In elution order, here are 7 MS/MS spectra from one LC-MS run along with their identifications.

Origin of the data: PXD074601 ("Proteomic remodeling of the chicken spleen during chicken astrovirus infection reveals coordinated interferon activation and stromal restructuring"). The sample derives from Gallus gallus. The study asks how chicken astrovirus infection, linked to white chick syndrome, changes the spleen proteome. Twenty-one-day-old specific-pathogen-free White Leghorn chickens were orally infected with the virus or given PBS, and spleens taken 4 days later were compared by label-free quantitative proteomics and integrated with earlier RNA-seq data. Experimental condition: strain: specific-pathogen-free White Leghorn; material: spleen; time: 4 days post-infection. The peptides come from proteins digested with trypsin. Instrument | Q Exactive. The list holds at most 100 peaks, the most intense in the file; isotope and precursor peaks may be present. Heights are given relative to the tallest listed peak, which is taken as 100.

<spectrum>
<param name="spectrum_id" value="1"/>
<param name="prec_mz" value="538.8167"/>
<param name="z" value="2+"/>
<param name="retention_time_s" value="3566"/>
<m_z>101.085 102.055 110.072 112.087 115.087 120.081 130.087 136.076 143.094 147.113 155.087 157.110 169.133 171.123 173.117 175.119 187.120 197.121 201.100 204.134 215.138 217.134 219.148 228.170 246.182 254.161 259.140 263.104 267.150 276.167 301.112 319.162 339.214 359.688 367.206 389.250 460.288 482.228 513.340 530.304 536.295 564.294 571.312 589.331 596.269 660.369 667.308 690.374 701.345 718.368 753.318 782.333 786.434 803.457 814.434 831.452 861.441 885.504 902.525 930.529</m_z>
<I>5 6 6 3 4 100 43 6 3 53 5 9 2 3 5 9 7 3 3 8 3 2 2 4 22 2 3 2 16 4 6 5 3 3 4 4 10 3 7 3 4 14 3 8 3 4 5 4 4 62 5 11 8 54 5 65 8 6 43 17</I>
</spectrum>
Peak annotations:
y1+ +K	147.113
y2+ +V	246.182
y5+ +PGL	513.340
b2+ +RP	254.161
b4+ +FY	564.294
b6+ +PG	718.368
b6++	359.688
b7+ +L	831.452
b8+ +V	930.529
y1-NH3+	130.087
y2-H2O+	228.170
b6-NH3+	701.345
a4+	536.295
a6+	690.374
a7+	803.457
a8+	902.525
p-NH3++	530.304
imm. R-NH3	112.087
imm. F	120.081
imm. Y	136.076
ID: RPFYPGLVK
Conf.: near certain
Competing matches: none
Molecular formula: C53H81N13O11
Precursor mass error: +0.9 ppm
Observed mass: 1075.619 Da

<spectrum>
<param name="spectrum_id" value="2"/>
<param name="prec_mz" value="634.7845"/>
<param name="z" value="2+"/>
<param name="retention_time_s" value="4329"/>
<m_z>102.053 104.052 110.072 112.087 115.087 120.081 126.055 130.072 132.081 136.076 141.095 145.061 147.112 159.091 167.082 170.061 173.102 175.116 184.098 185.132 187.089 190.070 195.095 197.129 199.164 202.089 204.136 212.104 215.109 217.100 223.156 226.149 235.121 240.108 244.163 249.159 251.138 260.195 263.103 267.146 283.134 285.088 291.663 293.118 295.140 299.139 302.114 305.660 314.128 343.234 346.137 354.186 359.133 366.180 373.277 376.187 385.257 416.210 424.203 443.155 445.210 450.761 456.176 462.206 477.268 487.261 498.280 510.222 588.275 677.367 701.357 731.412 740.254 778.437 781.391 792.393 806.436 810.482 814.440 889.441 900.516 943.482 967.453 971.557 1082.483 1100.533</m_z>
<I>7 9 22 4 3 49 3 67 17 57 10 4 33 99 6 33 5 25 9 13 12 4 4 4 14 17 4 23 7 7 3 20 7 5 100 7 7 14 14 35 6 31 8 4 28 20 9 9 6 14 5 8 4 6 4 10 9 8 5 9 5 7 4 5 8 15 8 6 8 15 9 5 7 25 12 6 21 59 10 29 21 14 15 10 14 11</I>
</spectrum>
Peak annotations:
y1+ +K	147.112
y2+ +P	244.163
y3+ +V	343.234
y7+	781.391
y9+ +GE	967.453
y10+ +N(+0.98)	1082.483
b2+ +WN(+0.98)	302.114
b3+ +G	359.133
b2-NH3+	285.088
imm. M	104.052
imm. Y	136.076
imm. W	159.091
ID: WN(+0.98)GEGSMYVPK
Conf.: near certain
Competing matches: none
Molecular formula: C57H81N13O18S
Precursor mass error: +0.1 ppm
Observed mass: 1267.554 Da

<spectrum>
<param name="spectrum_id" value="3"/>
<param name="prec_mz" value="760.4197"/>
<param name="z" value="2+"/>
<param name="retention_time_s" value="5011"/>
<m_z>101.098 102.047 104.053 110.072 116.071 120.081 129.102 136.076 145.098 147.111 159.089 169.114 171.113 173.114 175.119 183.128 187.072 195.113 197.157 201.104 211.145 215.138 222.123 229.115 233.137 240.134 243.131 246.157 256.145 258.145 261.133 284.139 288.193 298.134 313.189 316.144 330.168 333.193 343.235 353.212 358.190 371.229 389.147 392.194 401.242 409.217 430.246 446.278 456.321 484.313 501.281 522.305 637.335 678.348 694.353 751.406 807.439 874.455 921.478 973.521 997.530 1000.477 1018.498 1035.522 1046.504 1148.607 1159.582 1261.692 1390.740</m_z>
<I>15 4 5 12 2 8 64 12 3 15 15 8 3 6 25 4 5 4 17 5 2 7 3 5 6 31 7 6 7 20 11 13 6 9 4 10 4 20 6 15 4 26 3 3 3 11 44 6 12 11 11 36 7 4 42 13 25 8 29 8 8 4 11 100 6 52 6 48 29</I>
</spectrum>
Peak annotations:
y1+ +R	175.119
y2+ +A	246.157
y3+ +Y	409.217
y4+ +I	522.305
y5+ +D	637.335
y6+ +G	694.353
y7+ +L	807.439
y8+ +N	921.478
y9+ +N	1035.522
y10+ +I	1148.607
y11+ +L	1261.692
y12+ +E	1390.740
b2+ +KE	258.145
b3+ +L	371.229
b4+ +I	484.313
b9+	997.530
y3-NH3+	392.194
y9-NH3+	1018.498
b2-H2O+	240.134
a3+	343.235
a4+	456.321
p-NH3++	751.406
LG internal	171.113
imm. Y	136.076
ID: KELINNLGDIYAR picked at isotope +1
Conf.: near certain
Competing matches: none
Molecular formula: C67H111N19O21
Observed mass: 1518.825 Da (M+1 peak)

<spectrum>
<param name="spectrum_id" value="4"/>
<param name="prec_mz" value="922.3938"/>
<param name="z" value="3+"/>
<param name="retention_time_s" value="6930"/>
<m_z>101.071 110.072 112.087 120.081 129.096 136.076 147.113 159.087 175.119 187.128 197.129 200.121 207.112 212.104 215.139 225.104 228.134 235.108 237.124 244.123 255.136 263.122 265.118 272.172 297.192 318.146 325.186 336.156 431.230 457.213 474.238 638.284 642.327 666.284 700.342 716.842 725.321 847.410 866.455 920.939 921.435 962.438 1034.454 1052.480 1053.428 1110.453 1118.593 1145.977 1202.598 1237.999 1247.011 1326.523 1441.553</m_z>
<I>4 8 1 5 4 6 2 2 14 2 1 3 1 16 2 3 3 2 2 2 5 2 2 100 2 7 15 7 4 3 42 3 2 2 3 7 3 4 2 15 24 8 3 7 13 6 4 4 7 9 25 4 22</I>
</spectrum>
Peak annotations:
y1+ +R	175.119
y2+ +P	272.172
b5+	700.342
b6+ +F	847.410
b7+ +D	962.438
b10+ +C(+45.99)SQ	1326.523
b11+ +D	1441.553
b18++	1110.453
b19++ +A	1145.977
b21++ +SD	1247.011
b21-H2O++	1237.999
NL internal	228.134
PTESHN internal	666.284
imm. Q	101.071
imm. H	110.072
imm. R-NH3	112.087
imm. F	120.081
ID: DRWELFDC(+45.99)SQDPTESHNLASDPR picked at isotope +1
Conf.: very likely
Competing matches: none
Molecular formula: C115H170N34O42S2
Observed mass: 2764.160 Da (M+1 peak)

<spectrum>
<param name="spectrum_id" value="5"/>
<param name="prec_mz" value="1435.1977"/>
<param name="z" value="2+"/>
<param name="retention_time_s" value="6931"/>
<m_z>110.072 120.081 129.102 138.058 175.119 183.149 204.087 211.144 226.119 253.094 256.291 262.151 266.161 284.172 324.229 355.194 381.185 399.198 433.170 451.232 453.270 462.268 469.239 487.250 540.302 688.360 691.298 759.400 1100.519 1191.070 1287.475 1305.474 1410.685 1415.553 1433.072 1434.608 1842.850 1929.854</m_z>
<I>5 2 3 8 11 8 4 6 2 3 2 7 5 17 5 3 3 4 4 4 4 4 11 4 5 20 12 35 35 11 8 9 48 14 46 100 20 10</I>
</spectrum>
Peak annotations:
y1+ +R	175.119
y2+ +S	262.151
y4+ +SI	462.268
y6+ +PE	688.360
y7+ +A	759.400
y10+ +PED	1100.519
y13+ +PVN	1410.685
y17+	1842.850
b6+	487.250
b6-H2O+	469.239
PI-CO internal	183.149
PI internal	211.144
GAP internal	226.119
PII internal	324.229
PYGD internal	433.170
PIIE internal	453.270
PIIES internal	540.302
ID: SLGTGAPIIESPYGDPVNPEDAPESISR picked at isotope +1
Conf.: very likely
Competing matches: none
Molecular formula: C124H194N32O46
Observed mass: 2868.381 Da (M+1 peak)

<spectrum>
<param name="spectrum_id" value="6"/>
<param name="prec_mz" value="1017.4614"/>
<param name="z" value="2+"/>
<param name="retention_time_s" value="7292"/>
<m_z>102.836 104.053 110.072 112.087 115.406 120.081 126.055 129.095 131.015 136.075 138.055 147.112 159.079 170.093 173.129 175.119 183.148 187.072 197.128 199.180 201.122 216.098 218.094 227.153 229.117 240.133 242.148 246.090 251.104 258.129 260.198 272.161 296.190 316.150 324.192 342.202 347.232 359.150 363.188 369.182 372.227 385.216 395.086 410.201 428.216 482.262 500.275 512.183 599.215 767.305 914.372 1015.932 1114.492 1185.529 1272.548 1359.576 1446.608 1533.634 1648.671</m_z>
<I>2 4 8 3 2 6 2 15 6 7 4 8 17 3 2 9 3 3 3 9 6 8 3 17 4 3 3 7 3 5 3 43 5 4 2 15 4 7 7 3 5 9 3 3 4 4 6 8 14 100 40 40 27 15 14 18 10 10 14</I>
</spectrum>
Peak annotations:
y1+ +K	147.112
y3+ +SE	363.188
y4+ +C(+45.99)	512.183
y5+ +S	599.215
y7+ +PA	767.305
y8+ +F	914.372
y10+ +SL	1114.492
y11+ +A	1185.529
y12+ +S	1272.548
y13+ +S	1359.576
y14+ +S	1446.608
y15+ +S	1533.634
y16+ +D	1648.671
b2+ +SA	159.079
b3+ +L	272.161
b5+ +LD	500.275
b5-H2O+	482.262
SL-CO internal	173.129
SL internal	201.122
LD internal	229.117
LDS internal	316.150
LLD internal	342.202
imm. F	120.081
ID: SALLDSSSSASLFPASC(+45.99)SEK picked at isotope +1
Conf.: near certain
Competing matches: none
Molecular formula: C84H137N21O33S2
Observed mass: 2032.908 Da (M+1 peak)

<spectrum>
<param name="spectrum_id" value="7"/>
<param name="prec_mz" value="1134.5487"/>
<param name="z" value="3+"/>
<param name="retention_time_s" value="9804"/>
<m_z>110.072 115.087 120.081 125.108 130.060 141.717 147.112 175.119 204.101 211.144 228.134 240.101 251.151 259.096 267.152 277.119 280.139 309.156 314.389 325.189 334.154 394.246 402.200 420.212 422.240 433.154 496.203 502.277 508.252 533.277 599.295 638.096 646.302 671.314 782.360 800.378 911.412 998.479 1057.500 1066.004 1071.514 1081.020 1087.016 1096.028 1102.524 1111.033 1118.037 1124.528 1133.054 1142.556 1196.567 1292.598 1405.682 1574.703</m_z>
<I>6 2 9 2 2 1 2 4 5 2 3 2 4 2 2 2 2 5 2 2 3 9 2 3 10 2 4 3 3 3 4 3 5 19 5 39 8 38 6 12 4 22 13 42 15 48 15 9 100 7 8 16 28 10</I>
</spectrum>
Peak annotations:
y1+ +K	147.112
y4+ +DTG	420.212
y6+ +PE	646.302
y8+ +PG	800.378
y11+ +TLQ	1142.556
y15+	1574.703
y19++	998.479
b5+	508.252
b6+ +Y	671.314
b11+	1292.598
b12+ +I	1405.682
y4-H2O+	402.200
y8-H2O+	782.360
y9-NH3+	911.412
y21-NH3++	1111.033
IP internal	211.144
NL internal	228.134
FE internal	277.119
PPN internal	309.156
PNL internal	325.189
IPPN internal	422.240
PC(+45.99)SV internal	433.154
PGPED internal	496.203
imm. H	110.072
imm. F	120.081
ID: LGEHAYPFTFEIPPNLPC(+45.99)SVTLQPGPEDTGK picked at isotope +1
Conf.: very likely
Competing matches: none
Molecular formula: C154H230N36O47S2
Observed mass: 3400.624 Da (M+1 peak)